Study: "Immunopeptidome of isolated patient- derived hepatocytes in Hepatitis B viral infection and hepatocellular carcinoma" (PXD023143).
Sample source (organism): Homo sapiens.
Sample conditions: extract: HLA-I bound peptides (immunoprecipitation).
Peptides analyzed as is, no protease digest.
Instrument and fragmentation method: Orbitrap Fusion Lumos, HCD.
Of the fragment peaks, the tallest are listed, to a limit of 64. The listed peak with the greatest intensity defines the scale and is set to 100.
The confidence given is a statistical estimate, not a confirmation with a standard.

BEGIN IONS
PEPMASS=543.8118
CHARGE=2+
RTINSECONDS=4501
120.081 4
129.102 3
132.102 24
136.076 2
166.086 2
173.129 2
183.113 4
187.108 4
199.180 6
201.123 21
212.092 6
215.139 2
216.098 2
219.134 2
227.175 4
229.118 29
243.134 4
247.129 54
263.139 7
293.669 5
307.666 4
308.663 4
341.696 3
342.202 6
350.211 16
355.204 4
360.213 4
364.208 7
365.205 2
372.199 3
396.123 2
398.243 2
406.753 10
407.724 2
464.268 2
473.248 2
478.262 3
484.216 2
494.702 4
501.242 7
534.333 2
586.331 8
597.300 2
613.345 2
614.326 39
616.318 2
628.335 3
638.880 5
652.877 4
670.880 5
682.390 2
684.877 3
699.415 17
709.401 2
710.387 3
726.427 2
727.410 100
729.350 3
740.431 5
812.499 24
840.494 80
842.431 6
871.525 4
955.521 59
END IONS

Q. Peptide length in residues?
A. 9 residues in total.

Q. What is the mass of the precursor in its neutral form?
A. That works out to 1085.609 Da: (m/z − 1.00728) × 2.

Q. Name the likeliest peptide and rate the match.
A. SQRELLLDL, probability 99%

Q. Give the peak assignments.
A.
* 727.410 = b6
* 840.494 = b7
* 955.521 = b8
* 247.129 = y2
* 614.326 = b5
* 229.118 = y2-H2O
* 812.499 = a7
* 132.102 = y1
* 699.415 = a6
* 586.331 = a5
* 364.208 = b6++
* 501.242 = b4
* 342.202 = y3-H2O
* 199.180 = int LL-CO
* 227.175 = int LL
* 360.213 = y3
* 871.525 = y7
* 307.666 = b5++
* 355.204 = b6-H2O++
* 243.134 = int EL
* 710.387 = b6-NH3
* 372.199 = b3
* 478.262 = b8++
* 216.098 = b2
* 709.401 = b6-H2O
* 597.300 = b5-NH3
* 473.248 = a4
* 215.139 = int EL-CO
* 484.216 = b4-NH3

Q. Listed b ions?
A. b2, b3, b4, b5, b6, b7 and b8.

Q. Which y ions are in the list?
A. y1, y2, y3 and y7.

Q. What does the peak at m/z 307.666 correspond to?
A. Ion: b5++. m/z: 307.666. Corresponds to the first 5 residues (SQREL), charge 2+.